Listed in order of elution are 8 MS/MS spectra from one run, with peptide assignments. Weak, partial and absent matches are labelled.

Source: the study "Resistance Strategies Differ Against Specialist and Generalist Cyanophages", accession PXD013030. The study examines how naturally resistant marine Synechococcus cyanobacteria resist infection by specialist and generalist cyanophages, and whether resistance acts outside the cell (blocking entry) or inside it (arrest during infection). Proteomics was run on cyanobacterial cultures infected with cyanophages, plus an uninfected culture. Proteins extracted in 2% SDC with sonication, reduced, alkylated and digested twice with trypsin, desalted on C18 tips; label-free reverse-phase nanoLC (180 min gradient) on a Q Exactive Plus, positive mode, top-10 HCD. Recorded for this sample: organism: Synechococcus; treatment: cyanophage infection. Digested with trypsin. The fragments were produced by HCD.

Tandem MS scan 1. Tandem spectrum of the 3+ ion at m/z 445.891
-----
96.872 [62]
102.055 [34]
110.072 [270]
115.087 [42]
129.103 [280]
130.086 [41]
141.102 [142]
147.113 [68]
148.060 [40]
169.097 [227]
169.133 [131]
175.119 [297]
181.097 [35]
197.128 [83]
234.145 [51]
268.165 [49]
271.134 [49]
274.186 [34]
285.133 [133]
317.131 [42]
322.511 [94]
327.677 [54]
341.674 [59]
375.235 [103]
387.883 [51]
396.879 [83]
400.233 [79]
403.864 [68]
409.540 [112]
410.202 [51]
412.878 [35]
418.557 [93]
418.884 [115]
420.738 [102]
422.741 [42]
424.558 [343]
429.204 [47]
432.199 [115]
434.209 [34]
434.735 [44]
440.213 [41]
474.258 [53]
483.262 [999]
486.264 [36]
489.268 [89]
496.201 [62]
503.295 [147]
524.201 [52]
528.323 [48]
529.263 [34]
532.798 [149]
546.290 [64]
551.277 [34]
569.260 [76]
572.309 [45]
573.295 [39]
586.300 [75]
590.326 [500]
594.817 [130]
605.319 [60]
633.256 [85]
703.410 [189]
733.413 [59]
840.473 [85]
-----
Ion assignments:
ion	m/z
imm. H	110.072
y1	175.119
b2-CH4SO	181.097
y2	274.186
b5++	317.131
y3	375.235
y10+++	396.879
y7++	420.738
prec-CH4SO+++	424.558
b4-CH4SO	432.199
prec-NH3+++	440.213
y4-NH3	486.264
y8++	489.268
b4	496.201
y4	503.295
y9++	546.290
b5-CH4SO	569.260
y5-H2O	572.309
y5-NH3	573.295
y10-NH3++	586.300
y5	590.326
y10++	594.817
b5	633.256
y6	703.410
y7	840.473
Shortlist:
  M(+15.99)PNHHLSQTVR (prob. 0.99)

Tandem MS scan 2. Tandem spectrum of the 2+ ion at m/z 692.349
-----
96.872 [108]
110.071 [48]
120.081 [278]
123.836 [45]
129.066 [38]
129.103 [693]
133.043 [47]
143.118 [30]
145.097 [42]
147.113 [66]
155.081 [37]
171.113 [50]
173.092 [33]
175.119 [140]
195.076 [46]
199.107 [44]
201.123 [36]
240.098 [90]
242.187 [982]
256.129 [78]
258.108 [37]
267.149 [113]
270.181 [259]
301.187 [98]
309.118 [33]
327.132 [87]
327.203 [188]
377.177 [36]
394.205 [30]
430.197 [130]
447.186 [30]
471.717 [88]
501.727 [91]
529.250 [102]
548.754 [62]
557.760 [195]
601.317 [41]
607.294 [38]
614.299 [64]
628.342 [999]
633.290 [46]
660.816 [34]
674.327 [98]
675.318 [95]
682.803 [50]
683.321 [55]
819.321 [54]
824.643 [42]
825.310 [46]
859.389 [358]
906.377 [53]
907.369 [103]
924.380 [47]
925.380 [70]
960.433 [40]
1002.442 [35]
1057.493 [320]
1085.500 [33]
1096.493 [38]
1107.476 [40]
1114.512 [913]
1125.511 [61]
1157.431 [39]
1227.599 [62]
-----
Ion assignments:
ion	m/z
a1	129.103
int LG-CO	143.118
int GP	155.081
int LG	171.113
y1	175.119
int PT	199.107
int EQ-H2O	240.098
a2	242.187
int GPT	256.129
int EQ	258.108
b2	270.181
b3	327.203
y3	377.177
y7++	430.197
y8-H2O++	471.717
y9++	529.250
y10-H2O++	548.754
y10++	557.760
y11++	614.299
y5	633.290
y7	859.389
y8	960.433
y9	1057.493
y10-H2O	1096.493
y10	1114.512
y11	1227.599
Shortlist:
  (+57.02)-VLGPTPEQQSDR (prob. 0.65)

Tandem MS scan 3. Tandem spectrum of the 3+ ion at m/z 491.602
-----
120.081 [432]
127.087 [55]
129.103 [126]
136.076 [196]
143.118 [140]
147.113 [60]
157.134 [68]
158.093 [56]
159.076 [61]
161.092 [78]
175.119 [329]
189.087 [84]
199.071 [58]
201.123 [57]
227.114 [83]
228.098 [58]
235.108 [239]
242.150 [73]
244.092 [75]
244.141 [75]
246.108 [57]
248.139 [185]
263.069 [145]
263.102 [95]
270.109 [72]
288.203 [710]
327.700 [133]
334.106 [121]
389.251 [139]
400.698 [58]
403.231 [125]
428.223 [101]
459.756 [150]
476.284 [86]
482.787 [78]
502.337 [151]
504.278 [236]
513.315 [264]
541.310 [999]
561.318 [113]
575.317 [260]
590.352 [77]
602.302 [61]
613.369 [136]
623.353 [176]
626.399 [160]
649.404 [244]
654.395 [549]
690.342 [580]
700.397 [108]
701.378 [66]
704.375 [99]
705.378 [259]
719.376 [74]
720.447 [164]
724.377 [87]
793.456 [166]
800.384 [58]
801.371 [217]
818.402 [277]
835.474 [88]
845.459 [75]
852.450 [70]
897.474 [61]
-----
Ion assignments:
ion	m/z
y1-NH3	158.093
y1	175.119
int SL	201.123
b2-NH3	227.114
int LQ	242.150
int QD	244.092
b2	244.141
y2	288.203
b6++	327.700
y7-H2O++	400.698
y3	403.231
b4	428.223
y4	504.278
a5	513.315
b5	541.310
y5	575.317
a6	626.399
b6	654.395
y6	690.342
y7-H2O	800.384
y7-NH3	801.371
y7	818.402
b8	897.474
Shortlist:
  SRPSLLQDATDLR at M+1 (prob. 0.99)

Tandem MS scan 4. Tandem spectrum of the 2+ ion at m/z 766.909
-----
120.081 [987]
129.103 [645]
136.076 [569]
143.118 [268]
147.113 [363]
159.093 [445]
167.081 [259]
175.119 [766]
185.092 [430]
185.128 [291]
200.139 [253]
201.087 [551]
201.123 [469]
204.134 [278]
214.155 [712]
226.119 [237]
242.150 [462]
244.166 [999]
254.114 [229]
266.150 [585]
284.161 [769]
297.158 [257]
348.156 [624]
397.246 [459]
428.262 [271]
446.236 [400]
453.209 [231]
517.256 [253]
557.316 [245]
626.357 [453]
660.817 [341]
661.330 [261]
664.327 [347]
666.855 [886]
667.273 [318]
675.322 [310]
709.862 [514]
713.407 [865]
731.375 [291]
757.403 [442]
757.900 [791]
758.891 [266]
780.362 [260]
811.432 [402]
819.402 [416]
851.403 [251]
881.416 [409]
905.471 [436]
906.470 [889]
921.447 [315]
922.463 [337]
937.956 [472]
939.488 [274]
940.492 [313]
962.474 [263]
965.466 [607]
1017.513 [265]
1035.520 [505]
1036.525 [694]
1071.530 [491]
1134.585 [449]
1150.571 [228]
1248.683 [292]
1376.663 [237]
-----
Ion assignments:
ion	m/z
imm. F	120.081
y1	175.119
y4	428.262
y11++	661.330
y12++	709.862
y6	713.407
prec-H2O++	757.403
prec-NH3++	757.900
b7	819.402
Shortlist:
  LPQAFFDERPVGR at M+1 (prob. 0.85)

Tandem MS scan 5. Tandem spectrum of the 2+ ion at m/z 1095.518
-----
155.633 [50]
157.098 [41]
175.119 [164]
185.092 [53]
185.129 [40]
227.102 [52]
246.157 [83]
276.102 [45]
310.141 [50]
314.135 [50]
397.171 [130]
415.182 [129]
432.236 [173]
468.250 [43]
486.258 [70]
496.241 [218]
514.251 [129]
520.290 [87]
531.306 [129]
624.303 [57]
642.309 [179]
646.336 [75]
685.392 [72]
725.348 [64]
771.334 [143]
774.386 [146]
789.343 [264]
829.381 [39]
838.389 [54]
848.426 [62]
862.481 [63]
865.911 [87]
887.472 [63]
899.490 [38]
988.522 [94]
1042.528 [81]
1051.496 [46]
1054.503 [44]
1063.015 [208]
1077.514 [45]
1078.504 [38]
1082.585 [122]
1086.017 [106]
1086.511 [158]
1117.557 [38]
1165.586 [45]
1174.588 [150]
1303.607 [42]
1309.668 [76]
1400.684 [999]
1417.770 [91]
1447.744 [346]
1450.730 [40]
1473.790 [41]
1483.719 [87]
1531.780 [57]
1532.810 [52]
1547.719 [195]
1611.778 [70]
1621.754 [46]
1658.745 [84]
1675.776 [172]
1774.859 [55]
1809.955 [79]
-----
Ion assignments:
ion	m/z
a2	157.098
y1	175.119
b2	185.092
int PE	227.102
y2	246.157
int QM(+15.99)	276.102
b3	314.135
b4-H2O	397.171
b4	415.182
y3	432.236
a5	486.258
b5-H2O	496.241
b5	514.251
y4	531.306
b6-H2O	624.303
b6	642.309
y5	646.336
b7-CH4SO	725.348
b7-H2O	771.334
y6	774.386
b7	789.343
y14-H2O++	829.381
y14++	838.389
y7	887.472
y8	988.522
y18++	1051.496
prec-CH4SO++	1063.015
prec-H2O++	1086.017
prec-NH3++	1086.511
y9	1117.557
y10	1174.588
y12	1400.684
y13-CH4SO	1483.719
y13	1547.719
y14-CH4SO	1611.778
y14	1675.776
y15	1774.859
Shortlist:
  SPETVQM(+15.99)PEGETIQDVWAR at M+1 (prob. 0.99)

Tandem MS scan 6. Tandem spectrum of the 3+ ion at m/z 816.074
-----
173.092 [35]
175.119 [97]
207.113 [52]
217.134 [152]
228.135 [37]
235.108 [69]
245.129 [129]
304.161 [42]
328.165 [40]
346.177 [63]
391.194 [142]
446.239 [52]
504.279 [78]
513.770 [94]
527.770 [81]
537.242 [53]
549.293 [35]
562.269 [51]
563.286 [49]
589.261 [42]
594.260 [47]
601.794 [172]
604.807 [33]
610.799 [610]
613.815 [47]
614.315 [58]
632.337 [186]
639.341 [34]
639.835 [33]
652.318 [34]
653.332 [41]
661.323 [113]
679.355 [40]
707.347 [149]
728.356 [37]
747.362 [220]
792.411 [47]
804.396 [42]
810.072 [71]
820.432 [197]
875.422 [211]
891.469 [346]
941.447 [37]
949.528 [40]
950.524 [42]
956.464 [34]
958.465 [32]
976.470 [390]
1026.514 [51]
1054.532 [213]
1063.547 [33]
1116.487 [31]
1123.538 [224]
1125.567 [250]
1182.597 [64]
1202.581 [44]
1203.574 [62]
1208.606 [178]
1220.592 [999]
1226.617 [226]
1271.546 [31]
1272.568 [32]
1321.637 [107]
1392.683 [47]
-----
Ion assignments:
ion	m/z
int AT	173.092
y1	175.119
int AY-CO	207.113
int PF-CO	217.134
b2	228.135
int AY	235.108
int PF	245.129
y2	304.161
int TPF-H2O	328.165
int TPF	346.177
y3	391.194
b9++	446.239
y4	504.279
b10++	527.770
b5	537.242
y9++	562.269
b11++	563.286
int PFTQD	589.261
b6	594.260
y10-H2O++	601.794
b12-H2O++	604.807
y10++	610.799
b12++	613.815
b12++ isotope	614.315
y5	632.337
y11-H2O++	652.318
b13-H2O++	653.332
y11++	661.323
a7	679.355
b7	707.347
y6	747.362
prec-H2O+++	810.072
b8	820.432
y7	875.422
b9	891.469
y8-H2O	958.465
y8	976.470
b10	1054.532
y9	1123.538
b11	1125.567
y10-H2O	1202.581
y10-NH3	1203.574
b12-H2O	1208.606
y10	1220.592
b12	1226.617
y11	1321.637
y12	1392.683
Shortlist:
  VQN(+0.98)GHGLIAYATPFTQDQLSER (prob. 0.98)

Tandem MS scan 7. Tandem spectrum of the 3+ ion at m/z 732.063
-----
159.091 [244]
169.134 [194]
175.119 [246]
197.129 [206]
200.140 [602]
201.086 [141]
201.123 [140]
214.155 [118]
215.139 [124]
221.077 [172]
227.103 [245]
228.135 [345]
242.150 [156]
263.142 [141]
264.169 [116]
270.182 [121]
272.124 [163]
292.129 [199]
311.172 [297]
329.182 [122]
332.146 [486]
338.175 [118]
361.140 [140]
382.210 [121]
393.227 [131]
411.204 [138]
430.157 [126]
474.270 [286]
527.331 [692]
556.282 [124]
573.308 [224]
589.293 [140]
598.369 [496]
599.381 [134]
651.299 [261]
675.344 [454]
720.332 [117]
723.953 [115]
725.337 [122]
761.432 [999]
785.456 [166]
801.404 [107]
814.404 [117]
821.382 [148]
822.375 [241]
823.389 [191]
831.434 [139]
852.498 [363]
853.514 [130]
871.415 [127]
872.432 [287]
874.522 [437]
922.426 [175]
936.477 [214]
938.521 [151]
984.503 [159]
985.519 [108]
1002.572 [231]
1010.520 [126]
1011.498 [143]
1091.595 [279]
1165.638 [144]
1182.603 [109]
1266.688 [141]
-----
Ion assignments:
ion	m/z
y1	175.119
a2	200.140
b2	228.135
y5++	264.169
b3-H2O	311.172
b3	329.182
b4-H2O	382.210
y5	527.331
y6	598.369
y7	761.432
b8	814.404
y8	874.522
y9	1002.572
b10-H2O	1010.520
y10	1165.638
y11	1266.688
Shortlist:
  NITAGTQQLTYQLYAPALAR at M+1 (prob. 0.99)

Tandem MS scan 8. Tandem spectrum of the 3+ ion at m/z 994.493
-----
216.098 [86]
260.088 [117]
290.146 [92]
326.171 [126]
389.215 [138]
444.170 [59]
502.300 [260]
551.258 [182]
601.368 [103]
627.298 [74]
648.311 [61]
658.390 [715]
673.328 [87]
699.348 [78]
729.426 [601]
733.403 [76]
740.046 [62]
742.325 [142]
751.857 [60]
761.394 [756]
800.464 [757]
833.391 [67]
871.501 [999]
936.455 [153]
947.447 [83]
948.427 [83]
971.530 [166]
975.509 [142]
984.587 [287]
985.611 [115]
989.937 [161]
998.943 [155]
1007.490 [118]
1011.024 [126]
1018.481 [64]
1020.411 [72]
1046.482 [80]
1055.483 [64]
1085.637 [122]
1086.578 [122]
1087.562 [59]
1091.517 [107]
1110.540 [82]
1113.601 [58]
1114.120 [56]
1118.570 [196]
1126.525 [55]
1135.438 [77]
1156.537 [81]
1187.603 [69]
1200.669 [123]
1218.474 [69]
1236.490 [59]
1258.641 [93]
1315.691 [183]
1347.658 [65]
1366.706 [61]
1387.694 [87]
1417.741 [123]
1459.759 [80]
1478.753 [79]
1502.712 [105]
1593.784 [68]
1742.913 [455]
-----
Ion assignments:
ion	m/z
y2	290.146
int PID	326.171
y3	389.215
y4	502.300
b5	551.258
y5	601.368
int PIDTAE	627.298
b6	648.311
y6	658.390
y7	729.426
a7	733.403
b14++	751.857
b7	761.394
y8	800.464
b15++	833.391
y9	871.501
b17++	948.427
b9	971.530
y10	984.587
b18-H2O++	989.937
b18++	998.943
b19-H2O++	1046.482
b19++	1055.483
y11	1085.637
y21++	1110.540
b21++	1126.525
b11	1187.603
y12	1200.669
b12	1258.641
y13	1315.691
b13	1387.694
y14	1478.753
b14	1502.712
y15	1593.784
Shortlist:
  LHGDQPLPIDTAEDYDDTLAAAGVIVDR at M+1 (prob. 0.99)